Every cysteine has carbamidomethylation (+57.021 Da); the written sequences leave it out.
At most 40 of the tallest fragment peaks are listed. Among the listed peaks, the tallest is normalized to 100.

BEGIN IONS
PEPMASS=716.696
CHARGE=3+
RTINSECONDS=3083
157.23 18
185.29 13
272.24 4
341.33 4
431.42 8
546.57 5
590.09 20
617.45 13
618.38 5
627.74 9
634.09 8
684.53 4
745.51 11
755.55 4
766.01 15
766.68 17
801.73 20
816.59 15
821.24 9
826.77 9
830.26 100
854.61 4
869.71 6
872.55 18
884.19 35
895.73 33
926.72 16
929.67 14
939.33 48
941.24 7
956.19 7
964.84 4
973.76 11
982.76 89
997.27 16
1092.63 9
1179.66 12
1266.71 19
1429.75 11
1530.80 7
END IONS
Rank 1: ALSSMGATYSSYLAKADQKR
P(correct): 0.99
Next best: none
Calculated monoisotopic mass: 2147.0681 Da; Explained intensity: 76%; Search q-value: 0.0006; Protein's organism: Pogona vitticeps; Order not fixed by the main ion series: A1-L2, A16-D17, Q18-R20
Matched peaks:
157.23 a2
185.29 b2
272.24 b3
341.33 b4-18
431.42 y3
617.45 y5
618.38 b7
634.09 y11^2+
745.51 y6
766.01 y13^2+
766.68 b15^2+
801.73 y14^2+
816.59 y7
821.24 y15-18^2+
830.26 y15^2+
854.61 a9
895.73 y16^2+
929.67 y8
939.33 y17^2+
973.76 y18-18^2+
982.76 y18^2+
1092.63 y9
1179.66 y10
1266.71 y11
1429.75 y12
1530.80 y13

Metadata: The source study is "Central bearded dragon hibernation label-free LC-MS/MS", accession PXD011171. Organism(s): Pogona vitticeps. Proteins were proteolysed with trypsin. Acquisition instrument: Orbitrap Fusion Lumos. Expect fragment mass errors of up to 0.5 m/z.